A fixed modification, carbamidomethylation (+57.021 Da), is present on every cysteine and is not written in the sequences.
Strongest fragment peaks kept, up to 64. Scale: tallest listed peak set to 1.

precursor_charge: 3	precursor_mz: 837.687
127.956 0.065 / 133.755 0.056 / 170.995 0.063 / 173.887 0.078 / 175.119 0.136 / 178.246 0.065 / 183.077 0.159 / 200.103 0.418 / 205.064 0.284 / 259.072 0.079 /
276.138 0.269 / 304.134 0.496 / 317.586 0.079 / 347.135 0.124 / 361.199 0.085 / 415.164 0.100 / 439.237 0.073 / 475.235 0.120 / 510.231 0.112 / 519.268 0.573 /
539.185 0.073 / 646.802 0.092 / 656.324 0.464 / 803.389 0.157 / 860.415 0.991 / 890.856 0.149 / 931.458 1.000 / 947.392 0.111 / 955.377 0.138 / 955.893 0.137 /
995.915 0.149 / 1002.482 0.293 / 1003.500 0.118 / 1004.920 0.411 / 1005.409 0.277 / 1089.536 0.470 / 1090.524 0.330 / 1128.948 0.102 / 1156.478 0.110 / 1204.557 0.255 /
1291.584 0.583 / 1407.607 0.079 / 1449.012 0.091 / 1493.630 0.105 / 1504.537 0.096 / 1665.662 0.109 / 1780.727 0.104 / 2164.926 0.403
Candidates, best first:
1) AQM(+15.99)GVVEDGDSDSDSAAGFHSAWR - 99%
Chemical formula: C103H151N31O41S
Intensity explained: 75%
Backbone bonds with an ion: 18 of 23
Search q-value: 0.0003
Source protein: Ankyrin repeat domain-containing protein SOWAHB isoform X1 (LOC113500473, A0A7E5W901)
Location: 540-563
Residues whose order the peaks leave open: A1-Q2, G4-V5, G9-D10, S11-D12, S21-A22
Ion assignments:
175.119 y1
183.077 b2-17
200.103 b2
205.064 M(+15.99)G internal
304.134 M(+15.99)GV internal
347.135 b3
361.199 y2
519.268 y4
656.324 y5
803.389 y6
860.415 y7
890.856 y17^2
931.458 y8
955.377 y18^2
995.915 y19-18^2
1002.482 y9
1004.920 y19^2
1089.536 y10
1156.478 y22^2
1204.557 y11
1291.584 y12
1493.630 y14
1665.662 y16
1780.727 y17
2164.926 y21

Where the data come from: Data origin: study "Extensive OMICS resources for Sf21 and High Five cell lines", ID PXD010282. Organisms in this study: Spodoptera frugiperda and Trichoplusia ni. Conditions of this sample: strain: High Five; material: cells; extract: tryptic peptides, high pH reversed-phase prefractionated; method: MaxQuant Andromeda peak list, HCD FTMS. The digestion used trypsin. Fragment peaks have been charge-reduced to 1+ wherever their charge could be determined.